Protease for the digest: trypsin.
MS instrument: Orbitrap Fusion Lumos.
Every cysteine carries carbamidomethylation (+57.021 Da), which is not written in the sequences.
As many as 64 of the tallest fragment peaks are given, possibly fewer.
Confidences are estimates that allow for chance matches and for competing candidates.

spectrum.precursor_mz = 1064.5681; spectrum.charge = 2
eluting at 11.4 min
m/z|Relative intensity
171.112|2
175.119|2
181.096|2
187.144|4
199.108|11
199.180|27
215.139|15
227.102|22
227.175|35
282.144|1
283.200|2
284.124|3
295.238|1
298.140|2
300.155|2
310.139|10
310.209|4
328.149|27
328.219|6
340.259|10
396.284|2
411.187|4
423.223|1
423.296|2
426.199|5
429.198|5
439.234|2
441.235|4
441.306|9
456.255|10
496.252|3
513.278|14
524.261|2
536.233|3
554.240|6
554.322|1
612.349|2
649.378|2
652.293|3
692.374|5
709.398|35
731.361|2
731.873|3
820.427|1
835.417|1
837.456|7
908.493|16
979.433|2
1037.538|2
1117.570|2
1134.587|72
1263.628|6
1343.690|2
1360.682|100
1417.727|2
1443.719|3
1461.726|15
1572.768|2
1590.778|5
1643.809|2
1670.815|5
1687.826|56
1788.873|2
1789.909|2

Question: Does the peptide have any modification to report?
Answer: No modifications to list.

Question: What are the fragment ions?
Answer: y1 (175.119) | y4 (456.255) | y5 (513.278) | y6 (612.349) | y7 (709.398) | y8 (837.456) | y9 (908.493) | y10 (1037.538) | y11 (1134.587) | y12 (1263.628) | y13 (1360.682) | y14 (1461.726) | y15 (1590.778) | y16 (1687.826) | y17 (1788.873) | b2 (227.175) | b3 (340.259) | b4 (441.306) | y4-NH3 (439.234) | y5-NH3 (496.252) | y7-NH3 (692.374) | y8-NH3 (820.427) | y11-NH3 (1117.570) | y14-H2O (1443.719) | y15-H2O (1572.768) | y16-H2O^2+ (835.417) | b4-H2O (423.296) | a2 (199.180) | int. TP-CO (171.112) | int. TP-H2O (181.096) | int. IT-CO (187.144) | int. TP (199.108) | int. IT (215.139) | int. PE (227.102) | int. PPS (282.144) | int. PEA (298.140) | int. TPE-H2O (310.139) | int. TPE (328.149) | int. PEAQ (426.199) | int. TPET (429.198) | int. ITPE (441.235) | int. PEPEAQ (652.293)

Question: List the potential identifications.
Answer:
- LIITPETPEPEAQPVGPPSR (near certain, 99%)

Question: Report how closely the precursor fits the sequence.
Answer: The error is +0.2 ppm, given a calculated m/z of 1064.5679.

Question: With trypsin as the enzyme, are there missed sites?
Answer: Missed sites: 0.

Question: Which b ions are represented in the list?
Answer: b2, b3 and b4.

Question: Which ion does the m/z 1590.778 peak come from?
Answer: At m/z 1590.778: y15, corresponding to the last 15 residues (ETPEPEAQPVGPPSR), charge 1+.